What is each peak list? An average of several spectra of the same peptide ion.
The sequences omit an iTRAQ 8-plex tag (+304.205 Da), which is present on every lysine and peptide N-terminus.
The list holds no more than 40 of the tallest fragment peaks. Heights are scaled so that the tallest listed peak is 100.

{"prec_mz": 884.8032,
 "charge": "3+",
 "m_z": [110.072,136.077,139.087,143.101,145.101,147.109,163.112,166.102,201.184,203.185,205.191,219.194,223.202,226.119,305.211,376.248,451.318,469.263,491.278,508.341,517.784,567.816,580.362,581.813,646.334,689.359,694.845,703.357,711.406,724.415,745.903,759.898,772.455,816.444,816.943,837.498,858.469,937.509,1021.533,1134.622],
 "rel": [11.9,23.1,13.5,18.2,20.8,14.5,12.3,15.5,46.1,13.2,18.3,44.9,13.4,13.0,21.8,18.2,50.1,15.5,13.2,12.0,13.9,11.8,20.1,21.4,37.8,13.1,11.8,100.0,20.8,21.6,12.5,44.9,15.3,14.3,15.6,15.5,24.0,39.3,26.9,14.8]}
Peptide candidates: {"RYPSEPQENLLYFMEK": "very high"}
Modified residues: only the fixed ones; Share of listed intensity explained: 61%; Bonds covered: 11 of 15; From protein: Uncharacterized protein YcgB (ycgB, P29013); Location: 234-249; Organism: Escherichia coli
Assignments: immonium Y (136.077), int PQ (226.119), intact tag (305.211), y1 (451.318), b5 2+ (469.263), b6 2+ (517.784), y6 2+ (567.816), y2 (580.362), b7 2+ (581.813), b8 2+ (646.334), b9-NH3 2+ (694.845), b9 2+ (703.357), y3 (711.406), y9 2+ (745.903), b10 2+ (759.898), b11 2+ (816.444), b11 2+ M+1 (816.943), y4 (858.469), b5 (937.509), y5 (1021.533), y6 (1134.622)

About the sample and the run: The sample was sourced from Escherichia coli. The experiment used HCD for fragmentation.